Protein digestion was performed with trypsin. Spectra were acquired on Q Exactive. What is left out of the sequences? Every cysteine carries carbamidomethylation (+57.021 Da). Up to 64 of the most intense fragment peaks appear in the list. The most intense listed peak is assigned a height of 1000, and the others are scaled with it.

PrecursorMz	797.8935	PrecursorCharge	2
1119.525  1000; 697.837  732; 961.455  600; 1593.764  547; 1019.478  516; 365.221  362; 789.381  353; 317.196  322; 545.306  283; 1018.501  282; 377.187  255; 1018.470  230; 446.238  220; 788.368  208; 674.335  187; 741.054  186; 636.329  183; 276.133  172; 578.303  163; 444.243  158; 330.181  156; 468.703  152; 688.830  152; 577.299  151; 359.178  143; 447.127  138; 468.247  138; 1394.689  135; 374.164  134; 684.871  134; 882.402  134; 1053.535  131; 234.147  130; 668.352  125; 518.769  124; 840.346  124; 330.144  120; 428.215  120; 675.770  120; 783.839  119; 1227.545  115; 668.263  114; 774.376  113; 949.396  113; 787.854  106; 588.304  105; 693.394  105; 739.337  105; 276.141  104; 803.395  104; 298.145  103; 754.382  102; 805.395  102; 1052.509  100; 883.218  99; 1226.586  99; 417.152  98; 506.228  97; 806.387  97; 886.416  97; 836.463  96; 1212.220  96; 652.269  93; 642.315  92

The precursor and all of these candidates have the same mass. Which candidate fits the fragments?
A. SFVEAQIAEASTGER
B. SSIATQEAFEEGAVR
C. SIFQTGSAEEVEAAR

The answer is C. b and y ions matched: 1 for A, 3 for B and 11 for C.

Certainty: 99%
Peak identities: y3 = 317.196; y4 = 446.238; y5 = 545.306; y6 = 674.335; y7 = 803.395; y9 = 961.455; y10 = 1018.470; y11 = 1119.525; y13++ = 697.837; y14++ = 754.382; b5 = 577.299; y13-H2O++ = 688.830; b3-H2O = 330.181; b8-H2O = 774.376; precursor-NH3++ = 789.381